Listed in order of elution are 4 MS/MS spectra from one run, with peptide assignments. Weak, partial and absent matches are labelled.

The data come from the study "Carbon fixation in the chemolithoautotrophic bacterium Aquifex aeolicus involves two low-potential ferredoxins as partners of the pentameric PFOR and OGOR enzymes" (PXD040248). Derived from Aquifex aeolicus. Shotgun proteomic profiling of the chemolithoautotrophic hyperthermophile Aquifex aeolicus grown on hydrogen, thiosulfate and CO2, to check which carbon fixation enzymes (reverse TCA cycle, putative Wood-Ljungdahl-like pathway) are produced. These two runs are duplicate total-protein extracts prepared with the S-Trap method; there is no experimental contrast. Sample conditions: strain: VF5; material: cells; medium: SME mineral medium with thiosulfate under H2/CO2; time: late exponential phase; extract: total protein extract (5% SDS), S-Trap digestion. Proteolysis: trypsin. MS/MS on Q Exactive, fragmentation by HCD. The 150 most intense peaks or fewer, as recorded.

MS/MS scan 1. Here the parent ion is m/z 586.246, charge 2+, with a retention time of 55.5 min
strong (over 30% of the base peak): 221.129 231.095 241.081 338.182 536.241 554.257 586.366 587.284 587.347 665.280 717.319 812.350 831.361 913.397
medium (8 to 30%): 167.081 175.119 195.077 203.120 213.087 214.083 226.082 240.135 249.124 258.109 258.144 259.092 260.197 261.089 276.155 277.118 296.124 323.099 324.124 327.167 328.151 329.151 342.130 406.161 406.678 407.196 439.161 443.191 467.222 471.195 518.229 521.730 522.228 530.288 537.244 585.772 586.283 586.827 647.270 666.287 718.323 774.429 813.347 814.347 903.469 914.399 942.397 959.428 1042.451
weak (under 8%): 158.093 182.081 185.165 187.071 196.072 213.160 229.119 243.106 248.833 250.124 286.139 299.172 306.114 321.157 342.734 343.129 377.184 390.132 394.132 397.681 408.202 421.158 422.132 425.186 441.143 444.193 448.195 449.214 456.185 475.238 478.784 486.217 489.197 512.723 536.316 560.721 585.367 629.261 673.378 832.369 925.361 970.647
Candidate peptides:
* EETFEEMEK | 0.99
Calculated monoisotopic mass: 1170.4751 Da | Bonds covered: 7 of 8 | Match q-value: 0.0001
Marked peaks: 665.280 -> y5, 913.397 -> y7, 812.350 -> y6, 536.241 -> y4, 231.095 -> a2, 221.129 -> internal TF-CO, 241.081 -> b2-H2O, 407.196 -> y3, 259.092 -> b2, 666.287 -> y5 M+1, 914.399 -> y7 M+1, 342.130 -> b3-H2O, 521.730 -> y8^2, 813.347 -> y6 M+1, 249.124 -> internal TF, 647.270 -> y5-H2O, 258.144 -> y2-H2O, 814.347 -> y6 M+2, 276.155 -> y2, 518.229 -> y4-H2O, 277.118 -> internal FE, 406.678 -> y6^2, 537.244 -> y4 M+1, 1042.451 -> y8, 522.228 -> y8^2 M+1, 261.089 -> internal EM, 406.161 -> internal FEE, 489.197 -> b4-H2O, 448.195 -> y7-H2O^2, 408.202 -> y3 M+1, 390.132 -> internal EEM, 512.723 -> y8-H2O^2
Likely co-fragmented peptide: LGVETHVVYR (2+, m/z 586.83): 175.119 -> y1, 338.182 -> y2, 536.316 -> y4, 673.378 -> y5, 774.429 -> y6, 903.469 -> y7

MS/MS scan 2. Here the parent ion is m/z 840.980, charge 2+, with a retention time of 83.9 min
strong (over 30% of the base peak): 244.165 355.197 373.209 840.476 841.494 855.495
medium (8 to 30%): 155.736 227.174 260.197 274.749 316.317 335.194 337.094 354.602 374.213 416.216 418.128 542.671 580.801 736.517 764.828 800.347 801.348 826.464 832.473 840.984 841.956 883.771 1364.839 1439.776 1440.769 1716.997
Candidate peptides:
* KIVEEVQPIAEANIK | 0.60
Marked peaks: 855.495 -> y8, 840.984 -> prec^2, 826.464 -> b7, 1440.769 -> y13 M+1, 1439.776 -> y13, 832.473 -> prec-NH3^2, 260.197 -> y2

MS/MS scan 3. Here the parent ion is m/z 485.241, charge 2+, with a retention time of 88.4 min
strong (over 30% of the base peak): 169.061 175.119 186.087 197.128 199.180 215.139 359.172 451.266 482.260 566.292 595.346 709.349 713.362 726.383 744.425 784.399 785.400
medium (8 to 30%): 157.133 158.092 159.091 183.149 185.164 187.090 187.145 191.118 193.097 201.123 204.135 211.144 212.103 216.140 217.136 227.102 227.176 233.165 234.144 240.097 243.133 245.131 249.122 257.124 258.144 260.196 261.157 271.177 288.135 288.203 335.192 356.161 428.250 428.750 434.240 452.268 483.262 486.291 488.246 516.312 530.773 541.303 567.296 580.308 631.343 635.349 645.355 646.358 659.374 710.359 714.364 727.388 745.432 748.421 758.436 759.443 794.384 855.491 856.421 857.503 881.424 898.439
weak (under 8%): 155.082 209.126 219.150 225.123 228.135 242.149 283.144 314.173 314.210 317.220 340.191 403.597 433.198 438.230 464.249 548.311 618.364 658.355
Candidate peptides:
* ANAFDYLR | 0.99
Calculated monoisotopic mass: 968.4716 Da | Bonds covered: 7 of 7 | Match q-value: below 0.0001
Marked peaks: 784.399 -> y6, 566.292 -> y4, 186.087 -> b2, 713.362 -> y5, 451.266 -> y3, 175.119 -> y1, 785.400 -> y6 M+1, 169.061 -> b2-NH3, 158.092 -> a2, 714.364 -> y5 M+1, 567.296 -> y4 M+1, 257.124 -> b3, 288.203 -> y2, 240.097 -> b3-NH3, 271.177 -> y2-NH3, 898.439 -> y7, 452.268 -> y3 M+1, 187.090 -> b2 M+1, 434.240 -> y3-NH3
Likely co-fragmented peptide: ILLENALGK (2+, m/z 485.80): 204.135 -> y2, 227.176 -> b2, 317.220 -> y3, 631.343 -> y6, 744.425 -> y7, 857.503 -> y8

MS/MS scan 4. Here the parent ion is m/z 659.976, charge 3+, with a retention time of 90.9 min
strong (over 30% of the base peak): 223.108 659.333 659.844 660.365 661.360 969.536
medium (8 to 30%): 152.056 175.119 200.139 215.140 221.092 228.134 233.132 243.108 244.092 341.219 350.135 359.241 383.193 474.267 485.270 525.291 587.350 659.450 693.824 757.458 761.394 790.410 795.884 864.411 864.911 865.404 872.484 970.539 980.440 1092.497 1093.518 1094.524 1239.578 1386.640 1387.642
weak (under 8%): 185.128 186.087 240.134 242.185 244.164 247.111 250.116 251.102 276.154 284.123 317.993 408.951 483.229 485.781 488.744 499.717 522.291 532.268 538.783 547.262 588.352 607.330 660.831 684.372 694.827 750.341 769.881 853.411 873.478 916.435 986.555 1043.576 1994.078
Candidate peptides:
* SYGNAVFFSDEKEEVEK | 0.90
Calculated monoisotopic mass: 1976.9004 Da | Bonds covered: 6 of 16 | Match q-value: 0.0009
Marked peaks: 223.108 -> a2, 864.411 -> y15^2, 864.911 -> y15^2 M+1, 1386.640 -> y11, 693.824 -> y11^2, 350.135 -> internal FSD, 1239.578 -> y10, 1387.642 -> y11 M+1, 243.108 -> internal GNA, 1092.497 -> y9, 761.394 -> y6, 251.102 -> b2, 769.881 -> y13-H2O^2, 276.154 -> y2